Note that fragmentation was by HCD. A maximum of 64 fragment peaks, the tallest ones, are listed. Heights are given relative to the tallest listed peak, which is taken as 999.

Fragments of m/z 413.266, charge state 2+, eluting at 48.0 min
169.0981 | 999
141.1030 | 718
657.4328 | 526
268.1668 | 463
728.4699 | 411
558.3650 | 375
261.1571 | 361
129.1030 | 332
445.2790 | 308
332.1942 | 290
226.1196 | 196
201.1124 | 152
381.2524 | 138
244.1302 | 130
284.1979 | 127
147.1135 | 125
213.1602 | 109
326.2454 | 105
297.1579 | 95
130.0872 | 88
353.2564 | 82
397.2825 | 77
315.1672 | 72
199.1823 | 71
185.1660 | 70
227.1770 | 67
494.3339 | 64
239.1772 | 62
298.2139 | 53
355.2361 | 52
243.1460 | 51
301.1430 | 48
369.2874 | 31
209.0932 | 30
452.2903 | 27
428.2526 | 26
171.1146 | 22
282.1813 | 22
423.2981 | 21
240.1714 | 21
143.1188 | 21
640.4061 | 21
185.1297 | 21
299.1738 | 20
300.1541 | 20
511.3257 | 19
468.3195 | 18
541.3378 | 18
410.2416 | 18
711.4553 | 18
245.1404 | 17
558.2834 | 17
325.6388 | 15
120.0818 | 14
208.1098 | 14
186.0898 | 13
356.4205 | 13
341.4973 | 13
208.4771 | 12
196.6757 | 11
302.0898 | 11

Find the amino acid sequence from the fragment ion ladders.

The precursor m/z of 413.266 at charge 2+ translates to a neutral mass of 824.517 Da.

y ladder, read from the C-terminal end, beginning with water plus a proton (19.018):
y1 147.1135: +128.0957 = K
y2 261.1571: +114.0436 = N
y3 332.1942: +71.0371 = A
y4 445.2790: +113.0848 = L/I
y5 558.3650: +113.0860 = L/I
y6 657.4328: +99.0678 = V
y7 728.4699: +71.0371 = A
Gap between the last y ion and the whole peptide (MH+): 97.05 = P

Here is the b series, read from the N-terminus and starting from a proton (1.007):
b2 169.0981: +168.0908 = tentatively A + P, order unknown
b3 268.1668: +99.0687 = V
b4 381.2524: +113.0856 = L/I
b5 494.3339: +113.0815 = L/I
MH+ minus water minus the last b ion: 313.18 = a gap of unknown composition

PAVLLANK is the matched peptide, and its calculated mass is 824.512 Da. Telling L from I takes more than these masses.

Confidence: 99%
Peak identities: b2 169.0981; a2 141.1030; y6 657.4328; b3 268.1668; y7 728.4699; y5 558.3650; y2 261.1571; y1-H2O 129.1030; y4 445.2790; y3 332.1942; b4 381.2524; y2-NH3 244.1302; int AVL 284.1979; y1 147.1135; int VL 213.1602; int VLL 326.2454; y1-NH3 130.0872; a4 353.2564; int AVLL 397.2825; y3-NH3 315.1672; int LL-CO 199.1823; int VL-CO 185.1660; int LL 227.1770; b5 494.3339; int LLA 298.2139; y2-H2O 243.1460; y4-NH3 428.2526; int AV 171.1146; a3 240.1714; int AV-CO 143.1188; y6-NH3 640.4061; int LA 185.1297; int LAN 299.1738; y5-NH3 541.3378; int AN 186.0898